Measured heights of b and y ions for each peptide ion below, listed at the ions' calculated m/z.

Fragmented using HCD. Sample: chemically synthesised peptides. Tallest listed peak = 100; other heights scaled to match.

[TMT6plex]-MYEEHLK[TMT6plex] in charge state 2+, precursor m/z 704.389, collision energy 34
361.211 42 b1
376.276 100 y1
489.360 39 y2
524.274 39 b2
626.419 35 y3
653.317 27 b3
755.461 15 y4
782.359 42 b4
884.504 13 y5
919.418 50 b5
1032.502 28 b6
1047.567 48 y6

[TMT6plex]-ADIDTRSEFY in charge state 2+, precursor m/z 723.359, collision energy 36
182.081 5 y1
301.207 8 b1
329.150 8 y2
416.234 38 b2
451.251 7 b6++
494.767 2 b7++
529.318 11 b3
559.288 13 b8++
632.822 5 b9++
644.345 100 b4
701.325 6 y5
745.393 8 b5
802.373 100 y6
917.400 4 y7
1030.484 16 y8
1145.511 5 y9

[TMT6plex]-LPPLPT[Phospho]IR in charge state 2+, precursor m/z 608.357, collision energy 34
175.119 18 y1
288.203 27 y2
343.254 100 b1
437.233 1 y7++
440.307 3 b2
537.360 1 b3
650.444 16 b4
873.459 4 y7

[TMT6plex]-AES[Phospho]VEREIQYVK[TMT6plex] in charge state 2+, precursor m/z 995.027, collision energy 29
301.207 14 b1
376.276 100 y1
430.250 35 b2
475.344 28 y2
582.851 21 y7++
638.407 22 y3
647.372 10 y8++
676.326 6 b9++
696.906 19 y9++
757.858 8 b10++
766.466 21 y4
780.405 14 y10++
807.392 14 b11++
825.359 7 b5
879.550 24 y5
1008.593 15 y6
1164.694 17 y7
1293.736 9 y8
1392.805 13 y9
1613.777 10 b11

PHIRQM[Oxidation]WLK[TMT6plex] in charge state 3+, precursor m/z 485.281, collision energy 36
235.119 78 b2
252.656 3 b4++
316.685 6 b5++
348.203 3 b3
376.276 100 y1
390.203 8 b6++
489.360 63 y2
504.304 3 b4
553.821 26 y6++
610.363 75 y7++
632.363 5 b5
675.439 20 y3
678.892 40 y8++
779.398 5 b6
950.533 3 y5

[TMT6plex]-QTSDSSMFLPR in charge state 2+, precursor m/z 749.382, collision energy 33
175.119 25 y1
272.172 47 y2
358.229 58 b1
385.256 10 y3
459.276 16 b2
532.324 9 y4
546.308 9 b3
661.335 87 b4
663.365 5 y5
748.367 10 b5
835.399 28 b6
837.429 100 y7
952.456 8 y8
966.440 48 b7
1039.488 15 y9
1113.508 45 b8
1140.535 40 y10
1226.592 23 b9
1323.645 8 b10

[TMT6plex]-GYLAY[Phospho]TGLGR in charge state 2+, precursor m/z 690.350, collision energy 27
175.119 88 y1
232.140 100 y2
287.192 44 b1
345.224 45 y3
402.246 25 y4
450.255 93 b2
563.339 75 b3
634.376 30 b4
817.360 56 y7
877.406 21 b5
930.444 75 y8
1035.475 93 b7
1148.559 81 b8
1205.581 57 b9

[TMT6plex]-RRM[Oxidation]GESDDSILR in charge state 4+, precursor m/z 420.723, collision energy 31
175.119 39 y1
201.147 3 y3++
244.663 1 y4++
288.203 100 y2
292.495 4 b5+++
321.506 2 b6+++
359.848 21 b7+++
398.191 31 b8+++
401.287 44 y3
427.201 7 b9+++
438.240 3 b5++
481.756 1 b6++
488.319 43 y4
539.269 10 b7++
596.783 40 b8++
603.346 20 y5
640.299 18 b9++
696.841 2 b10++
718.373 4 y6
805.405 4 y7
991.469 2 y9

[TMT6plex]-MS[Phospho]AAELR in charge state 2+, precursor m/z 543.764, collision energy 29
175.119 31 y1
288.203 100 y2
361.211 9 b1
417.246 8 y3
488.283 6 y4
528.209 8 b2
559.320 28 y5
599.246 4 b3
670.283 7 b4
799.326 30 b5
912.410 6 b6

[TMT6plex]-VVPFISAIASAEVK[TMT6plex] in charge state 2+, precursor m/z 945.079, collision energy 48
329.239 100 b1
376.276 20 y1
428.307 37 b2
475.344 11 y2
525.360 2 b3
604.387 4 y3
672.428 9 b4
675.424 3 y4
762.456 4 y5
785.512 2 b5
833.493 4 y6
872.544 2 b6
943.581 2 b7

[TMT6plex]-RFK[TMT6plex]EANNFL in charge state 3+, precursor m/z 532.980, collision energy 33
132.102 10 y1
193.639 3 b1++
279.170 15 y2
386.271 1 b1
445.802 3 b3++
510.324 12 b4++
545.842 5 b5++
602.864 16 b6++
659.885 100 b7++
733.419 15 b8++

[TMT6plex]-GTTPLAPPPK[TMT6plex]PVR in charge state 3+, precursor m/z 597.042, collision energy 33
175.119 12 y1
371.240 5 y3
388.239 4 b2
413.279 4 y5++
461.805 16 y6++
489.287 35 b3
510.332 100 y7++
545.850 14 y8++
650.919 12 y10++
699.424 36 b5
701.443 2 y11++
709.942 4 b10++
770.461 60 b6
808.003 7 b12++
825.551 16 y5
922.604 34 y6
1019.656 43 y7
1090.693 6 y8
1203.777 1 y9
1300.830 3 y10